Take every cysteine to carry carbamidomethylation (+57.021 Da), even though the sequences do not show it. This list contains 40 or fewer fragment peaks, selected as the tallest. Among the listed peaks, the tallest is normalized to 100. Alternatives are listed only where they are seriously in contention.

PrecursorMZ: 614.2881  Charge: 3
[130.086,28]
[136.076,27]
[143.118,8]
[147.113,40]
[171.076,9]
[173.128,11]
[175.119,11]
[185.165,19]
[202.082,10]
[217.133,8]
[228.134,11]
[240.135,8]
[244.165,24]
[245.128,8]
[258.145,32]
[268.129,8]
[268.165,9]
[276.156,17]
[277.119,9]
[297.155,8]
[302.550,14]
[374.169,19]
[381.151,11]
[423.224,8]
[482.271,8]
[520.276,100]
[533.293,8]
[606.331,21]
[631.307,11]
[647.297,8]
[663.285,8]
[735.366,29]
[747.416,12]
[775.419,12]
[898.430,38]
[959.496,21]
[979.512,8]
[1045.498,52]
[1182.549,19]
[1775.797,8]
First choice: GASSIDQHFYSQPFEK - 99%
PTMs: none | Formula: C83H117N21O27 | Calculated monoisotopic mass: 1839.8428 Da | Error: -0.2 ppm | Explained intensity: 64% | Backbone bonds with an ion: 8 of 15 | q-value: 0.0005 | Protein match: Glucose-6-phosphate isomerase (KK1_019183, A0A151TC03)
Peak identities:
y(1)-NH3 130.086
Imm-Y 136.076
y(1) 147.113
internal-PF-CO 217.133
internal-PF 245.128
y(2)-H2O 258.145
y(2) 276.156
internal-FE 277.119
internal-PFE 374.169
internal-DQH 381.151
y(3) 423.224
y(4) 520.276
y(5)-NH3 631.307
y(10)-NH3²⁺ 647.297
y(6) 735.366
y(7) 898.430
y(8) 1045.498
y(9) 1182.549

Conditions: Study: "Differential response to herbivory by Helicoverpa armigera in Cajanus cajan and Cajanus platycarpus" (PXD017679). This sample is of Cajanus cajan origin. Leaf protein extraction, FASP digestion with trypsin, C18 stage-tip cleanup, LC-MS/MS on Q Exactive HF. Recorded for this sample: material: leaf. Peptides were produced with trypsin as the protease. Spectrometer: Q Exactive HF.